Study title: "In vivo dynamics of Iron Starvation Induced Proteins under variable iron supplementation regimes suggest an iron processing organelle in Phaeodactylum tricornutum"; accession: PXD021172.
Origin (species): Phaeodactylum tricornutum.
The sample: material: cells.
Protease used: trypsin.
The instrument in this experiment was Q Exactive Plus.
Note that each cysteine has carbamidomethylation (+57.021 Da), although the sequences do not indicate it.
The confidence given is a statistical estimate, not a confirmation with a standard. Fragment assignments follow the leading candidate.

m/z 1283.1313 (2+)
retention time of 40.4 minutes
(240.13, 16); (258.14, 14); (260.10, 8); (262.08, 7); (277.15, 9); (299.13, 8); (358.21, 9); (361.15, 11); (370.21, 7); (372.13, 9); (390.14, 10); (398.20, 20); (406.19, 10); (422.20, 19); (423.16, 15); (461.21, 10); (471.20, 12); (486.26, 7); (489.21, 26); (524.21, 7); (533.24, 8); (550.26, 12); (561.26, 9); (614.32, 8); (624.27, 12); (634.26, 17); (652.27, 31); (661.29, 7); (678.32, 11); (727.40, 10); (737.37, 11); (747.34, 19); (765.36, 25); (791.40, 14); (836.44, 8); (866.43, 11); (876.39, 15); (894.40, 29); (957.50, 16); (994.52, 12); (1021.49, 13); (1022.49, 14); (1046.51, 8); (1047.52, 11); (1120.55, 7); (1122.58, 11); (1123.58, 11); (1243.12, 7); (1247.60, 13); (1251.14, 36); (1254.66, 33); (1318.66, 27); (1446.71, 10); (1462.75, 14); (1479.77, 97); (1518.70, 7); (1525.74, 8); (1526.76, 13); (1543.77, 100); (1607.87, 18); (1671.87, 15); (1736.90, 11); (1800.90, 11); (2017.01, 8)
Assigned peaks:
422.20	y3 +M(ox)QK
550.26	y4 +Q
678.32	y5 +Q
791.40	y6 +L
1021.49	y8 +TE
1120.55	y9 +V
1318.66	y11 +PT
1446.71	y13 +GA
1543.77	y14 +P
1671.87	y15 +K
836.44	y15^2+
1800.90	y16 +E
957.50	y17^2+ +L
390.14	b4
489.21	b5 +V
652.27	b6 +Y
765.36	b7 +L
894.40	b8 +E
1022.49	b9 +K
1247.60	b12 +PGA
258.14	y2-NH3
358.21	y3-CH4SO
486.26	y4-CH4SO
533.24	y4-NH3
614.32	y5-CH4SO
661.29	y5-NH3
727.40	y6-CH4SO
1254.66	y11-CH4SO
1479.77	y14-CH4SO
1525.74	y14-H2O
1607.87	y15-CH4SO
1736.90	y16-CH4SO
372.13	b4-H2O
471.20	b5-H2O
634.26	b6-H2O
747.34	b7-H2O
876.39	b8-H2O
1526.76	b15-H2O
461.21	a5
260.10	internal CV
262.08	internal TC
277.15	internal YL
361.15	internal TCV
370.21	internal LQQ
406.19	internal YLE
423.16	internal CVY
524.21	internal TCVY
Peptide matches:
* GATCVYLEKPGAPTVTELQQM(ox)QK (high)
Modified residues: oxidation on M21
Monoisotopic mass: 2564.2615 Da
Mass error: -5.2 ppm
Intensity explained: 79%
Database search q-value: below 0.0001
Protein match: Gfo/Idh/MocA-like oxidoreductase N-terminal domain-containing protein (PHATRDRAFT_49287, B7GA38)
Order not fixed by the main ion series: G1-C4, G11-A12, P13-T14, T16-E17, M21-K23